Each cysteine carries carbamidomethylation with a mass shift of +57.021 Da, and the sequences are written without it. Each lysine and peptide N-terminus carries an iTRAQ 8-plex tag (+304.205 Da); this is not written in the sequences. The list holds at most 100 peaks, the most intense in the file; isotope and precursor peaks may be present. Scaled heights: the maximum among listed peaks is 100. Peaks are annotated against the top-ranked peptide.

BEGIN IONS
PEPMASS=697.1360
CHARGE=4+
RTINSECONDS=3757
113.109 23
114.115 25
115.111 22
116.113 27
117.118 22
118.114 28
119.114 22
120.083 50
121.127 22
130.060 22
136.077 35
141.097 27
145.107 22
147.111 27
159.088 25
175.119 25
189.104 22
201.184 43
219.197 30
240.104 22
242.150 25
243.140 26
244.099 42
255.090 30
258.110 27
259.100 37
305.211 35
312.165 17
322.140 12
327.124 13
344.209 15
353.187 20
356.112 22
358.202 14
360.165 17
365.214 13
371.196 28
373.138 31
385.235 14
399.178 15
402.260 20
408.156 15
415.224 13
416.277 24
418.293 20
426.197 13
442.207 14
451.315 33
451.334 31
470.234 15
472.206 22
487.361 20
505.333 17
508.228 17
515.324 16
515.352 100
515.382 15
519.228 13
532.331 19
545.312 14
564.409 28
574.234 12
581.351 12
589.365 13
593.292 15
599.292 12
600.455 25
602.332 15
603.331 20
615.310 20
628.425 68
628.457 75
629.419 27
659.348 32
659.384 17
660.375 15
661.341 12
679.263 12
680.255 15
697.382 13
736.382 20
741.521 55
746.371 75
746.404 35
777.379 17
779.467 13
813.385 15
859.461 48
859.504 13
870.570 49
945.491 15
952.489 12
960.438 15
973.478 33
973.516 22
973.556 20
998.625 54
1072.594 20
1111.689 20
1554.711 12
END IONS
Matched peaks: 113.109 -> reporter | 114.115 -> reporter | 115.111 -> reporter | 116.113 -> reporter | 117.118 -> reporter | 118.114 -> reporter | 119.114 -> reporter | 175.119 -> y1 | 371.196 -> internal-IEQ | 373.138 -> internal-DQE | 402.260 -> b1 | 472.206 -> internal-DQEV | 487.361 -> a2 | 515.352 -> b2 | 545.312 -> y4 | 602.332 -> y5 | 628.425 -> b3 | 659.348 -> y6 | 741.521 -> b4 | 746.371 -> y7 | 859.461 -> y8 | 870.570 -> b5 | 973.516 -> y9 | 998.625 -> b6 | 1072.594 -> y10 | 1111.689 -> b7
Match: PLLIEQLMDQEVVNLSGGELQR
Match probability: 0.99
Could also be: none close
Mods: only the fixed ones
Formula: C114[13C]7H205N32[15N]O39S
Calculated mass: 2784.4998 Da
Bonds covered: 15 of 21
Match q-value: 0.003
From protein: ABC transporter E family member (Ahy_Scaffold1g107279, A0A444WV33)
Order not fixed by the main ion series: M8-V12, E19-Q21

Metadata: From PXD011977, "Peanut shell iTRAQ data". Sampled organism(s): Arachis hypogaea. Conditions of this sample: run type: fraction series; material: shell; extract: high-pH reversed-phase peptide fraction; itraq channels: mixed treatment conditions. Proteolysis was carried out with trypsin. Mass spectrometer: TripleTOF 5600.